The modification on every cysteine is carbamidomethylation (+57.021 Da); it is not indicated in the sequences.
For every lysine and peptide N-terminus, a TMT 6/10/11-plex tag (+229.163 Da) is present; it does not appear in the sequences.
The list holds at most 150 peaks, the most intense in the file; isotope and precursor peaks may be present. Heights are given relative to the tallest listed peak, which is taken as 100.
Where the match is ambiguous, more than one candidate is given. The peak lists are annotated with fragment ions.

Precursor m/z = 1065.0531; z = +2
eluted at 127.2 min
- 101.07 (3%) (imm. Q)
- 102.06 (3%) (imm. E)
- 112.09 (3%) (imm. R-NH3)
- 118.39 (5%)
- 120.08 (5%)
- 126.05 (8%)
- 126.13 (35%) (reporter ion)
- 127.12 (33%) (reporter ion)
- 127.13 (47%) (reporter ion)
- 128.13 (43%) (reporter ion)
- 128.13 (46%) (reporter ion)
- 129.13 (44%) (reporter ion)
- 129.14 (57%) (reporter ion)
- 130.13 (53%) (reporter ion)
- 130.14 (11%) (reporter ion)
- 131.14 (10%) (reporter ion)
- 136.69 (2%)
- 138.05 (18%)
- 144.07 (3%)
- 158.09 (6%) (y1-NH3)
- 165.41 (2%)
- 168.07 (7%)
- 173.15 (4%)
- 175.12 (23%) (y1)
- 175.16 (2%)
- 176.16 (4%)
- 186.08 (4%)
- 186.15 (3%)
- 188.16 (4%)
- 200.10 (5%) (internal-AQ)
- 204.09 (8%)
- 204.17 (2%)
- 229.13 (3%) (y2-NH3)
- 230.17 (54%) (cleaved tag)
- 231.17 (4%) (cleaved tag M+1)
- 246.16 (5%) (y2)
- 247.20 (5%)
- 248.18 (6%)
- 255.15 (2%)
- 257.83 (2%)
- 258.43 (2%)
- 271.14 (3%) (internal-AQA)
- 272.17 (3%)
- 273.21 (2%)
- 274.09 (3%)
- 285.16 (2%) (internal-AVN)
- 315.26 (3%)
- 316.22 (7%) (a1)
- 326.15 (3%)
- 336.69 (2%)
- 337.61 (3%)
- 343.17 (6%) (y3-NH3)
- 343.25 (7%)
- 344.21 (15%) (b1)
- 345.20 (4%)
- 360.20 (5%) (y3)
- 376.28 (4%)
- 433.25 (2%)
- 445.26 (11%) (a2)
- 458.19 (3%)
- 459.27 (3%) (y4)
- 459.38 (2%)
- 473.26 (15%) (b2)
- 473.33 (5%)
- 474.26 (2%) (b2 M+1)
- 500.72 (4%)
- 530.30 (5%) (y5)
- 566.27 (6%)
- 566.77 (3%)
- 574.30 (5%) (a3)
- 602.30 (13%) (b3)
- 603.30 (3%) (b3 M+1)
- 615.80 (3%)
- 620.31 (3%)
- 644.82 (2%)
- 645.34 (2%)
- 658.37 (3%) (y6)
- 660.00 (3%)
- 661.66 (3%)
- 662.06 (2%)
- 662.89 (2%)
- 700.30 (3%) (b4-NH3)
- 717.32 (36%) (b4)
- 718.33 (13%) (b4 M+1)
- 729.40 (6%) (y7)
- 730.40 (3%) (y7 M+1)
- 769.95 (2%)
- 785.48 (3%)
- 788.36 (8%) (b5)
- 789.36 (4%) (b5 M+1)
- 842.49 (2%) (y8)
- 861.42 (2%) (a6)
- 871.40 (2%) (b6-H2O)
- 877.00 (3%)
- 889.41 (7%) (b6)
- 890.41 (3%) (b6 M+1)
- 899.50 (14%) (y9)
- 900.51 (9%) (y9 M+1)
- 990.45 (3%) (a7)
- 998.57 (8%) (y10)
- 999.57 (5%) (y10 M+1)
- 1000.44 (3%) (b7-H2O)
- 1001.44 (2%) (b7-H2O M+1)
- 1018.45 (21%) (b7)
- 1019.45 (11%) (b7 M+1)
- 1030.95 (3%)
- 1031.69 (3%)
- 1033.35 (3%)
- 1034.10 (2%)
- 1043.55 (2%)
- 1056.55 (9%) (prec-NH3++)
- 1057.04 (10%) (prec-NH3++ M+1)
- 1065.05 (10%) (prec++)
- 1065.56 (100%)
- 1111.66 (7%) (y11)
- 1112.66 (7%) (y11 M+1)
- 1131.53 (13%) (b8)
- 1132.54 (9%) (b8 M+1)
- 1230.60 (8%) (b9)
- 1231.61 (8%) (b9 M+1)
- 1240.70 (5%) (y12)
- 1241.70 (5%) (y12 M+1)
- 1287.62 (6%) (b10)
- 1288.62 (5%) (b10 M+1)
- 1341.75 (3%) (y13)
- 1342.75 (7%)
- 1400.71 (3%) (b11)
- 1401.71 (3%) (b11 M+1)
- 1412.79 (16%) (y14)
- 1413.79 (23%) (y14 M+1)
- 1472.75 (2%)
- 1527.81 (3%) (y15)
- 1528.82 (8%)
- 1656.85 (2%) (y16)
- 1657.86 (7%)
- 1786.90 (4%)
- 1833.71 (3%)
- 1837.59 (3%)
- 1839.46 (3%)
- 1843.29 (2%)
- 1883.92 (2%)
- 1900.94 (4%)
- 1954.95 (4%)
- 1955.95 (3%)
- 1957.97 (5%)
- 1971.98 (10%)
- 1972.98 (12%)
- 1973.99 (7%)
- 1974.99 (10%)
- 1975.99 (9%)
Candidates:
- NEEDATELVGLAQAVNAR: 99%
Precursor mass error: -2.2 ppm
Backbone bonds with an ion: 17 of 17
From protein: Ubiquitin-like modifier-activating enzyme 1 (Uba1, Q02053)
Species: Mus musculus
Measured neutral mass: 2128.092 Da
Order not shown by the fragments: none

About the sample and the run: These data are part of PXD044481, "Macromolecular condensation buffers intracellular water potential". Organism of origin: Mus musculus. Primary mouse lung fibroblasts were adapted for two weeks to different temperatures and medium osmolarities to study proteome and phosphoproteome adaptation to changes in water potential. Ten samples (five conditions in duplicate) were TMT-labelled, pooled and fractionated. The sample: material: primary lung fibroblasts; tmt channels: control, hypoosmotic, hyperosmotic, low temperature, high temperature (duplicates) mixed in one run. Digestion of the proteins employed trypsin. The spectra come from Q Exactive, and fragmentation was by HCD.